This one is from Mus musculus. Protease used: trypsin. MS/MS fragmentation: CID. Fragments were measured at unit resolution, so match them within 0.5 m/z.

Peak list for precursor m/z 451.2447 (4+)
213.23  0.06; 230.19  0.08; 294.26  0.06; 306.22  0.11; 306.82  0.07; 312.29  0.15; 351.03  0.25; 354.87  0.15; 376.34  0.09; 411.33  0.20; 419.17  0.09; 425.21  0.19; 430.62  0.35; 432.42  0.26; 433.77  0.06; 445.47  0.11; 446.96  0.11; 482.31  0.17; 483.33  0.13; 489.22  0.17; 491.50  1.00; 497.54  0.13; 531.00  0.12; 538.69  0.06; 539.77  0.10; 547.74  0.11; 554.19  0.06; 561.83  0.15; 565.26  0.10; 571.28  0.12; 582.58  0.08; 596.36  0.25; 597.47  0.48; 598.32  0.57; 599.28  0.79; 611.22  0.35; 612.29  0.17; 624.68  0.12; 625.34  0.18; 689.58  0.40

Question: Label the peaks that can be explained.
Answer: y2 +HR at 312.29, y3 +L at 425.21, y3 2+ at 213.23, y4 +E at 554.19, y5 +G at 611.22, y5 2+ at 306.22, y10 2+ at 547.74, b3 +[+229.1629]-MPL at 571.28, b4 2+ +H at 354.87, b5 2+ +E at 419.17, b7 2+ +GS at 491.50, b8 2+ +P at 539.77, b9 2+ +L at 596.36, b10 2+ +G at 624.68, b11 2+ +E at 689.58, y2-H2O at 294.26, y10-H2O 2+ at 538.69, b7-H2O 2+ at 482.31, y7 2+ or y11 3+ at 411.33, precursor-H2O 4+ at 446.96, y5 isotope at 612.29

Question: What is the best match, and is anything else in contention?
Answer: [+229.1629]-MPLHEGSPLGELHR - 99%

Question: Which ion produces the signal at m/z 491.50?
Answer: The annotation at m/z 491.50 is b7 2+, which stands for the first 7 residues (MPLHEGS), charge 2+.

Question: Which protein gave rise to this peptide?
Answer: U7 snRNA-associated Sm-like protein LSm11 (Lsm11, Q8BUV6), residues 149 to 162.